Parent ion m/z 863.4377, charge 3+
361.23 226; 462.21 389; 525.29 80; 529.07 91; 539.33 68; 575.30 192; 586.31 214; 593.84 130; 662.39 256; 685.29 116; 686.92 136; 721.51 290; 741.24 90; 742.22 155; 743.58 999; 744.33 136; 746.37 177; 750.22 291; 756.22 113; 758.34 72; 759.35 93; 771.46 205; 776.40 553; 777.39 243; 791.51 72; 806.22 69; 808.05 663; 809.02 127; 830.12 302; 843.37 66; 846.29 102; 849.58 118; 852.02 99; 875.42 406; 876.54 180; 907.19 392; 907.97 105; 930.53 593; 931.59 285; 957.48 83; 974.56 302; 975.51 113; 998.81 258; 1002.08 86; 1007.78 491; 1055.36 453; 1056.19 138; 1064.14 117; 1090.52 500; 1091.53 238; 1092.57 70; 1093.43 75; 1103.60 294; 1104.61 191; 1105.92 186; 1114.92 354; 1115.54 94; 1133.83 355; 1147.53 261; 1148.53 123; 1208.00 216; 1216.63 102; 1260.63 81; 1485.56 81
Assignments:
361.23 y3
462.21 y4
575.30 y5
586.31 b4
662.39 y6
686.92 b11++
721.51 y13++
743.58 b12++
746.37 b5
750.22 y14++
758.34 y7-H2O
759.35 y7-NH3
776.40 y7
777.39 y7 isotope
808.05 b13++
830.12 y15++
875.42 y8
876.54 y8 isotope
907.19 b15++
930.53 b7
931.59 b7 isotope
957.48 y9-NH3
974.56 y9
975.51 y9 isotope
1002.08 y18++
1007.78 b17++
1055.36 b18-H2O++
1064.14 b18++
1090.52 b8
1091.53 b8 isotope
1103.60 y10
1104.61 y10 isotope
1114.92 b19++
1147.53 b9
1148.53 b9 isotope
1216.63 y11
Candidates, best first:
1. (tmt)-N(deam)GLAC(cam)LAC(cam)GPQLEVVNSITGER	high
Modified residues: a TMT 6/10/11-plex tag on the N-terminus, deamidation on N1, carbamidomethylation on C5 and carbamidomethylation on C8
Molecular formula: C105[13C]4H183N30[15N]O37S2
Explained intensity: 75%
Cleavages seen: 14 of 21
Taxon: Homo sapiens
Measured neutral mass: 2587.291 Da
Order not shown by the fragments: N1-A4, L6-A7, P10-Q11, G20-R22

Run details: Source species: Homo sapiens. The sample: fraction: 5. enzyme=trypsin. Spectra from Orbitrap Fusion Lumos, fragmentation method CID. Fragment m/z values are accurate only to about 0.5.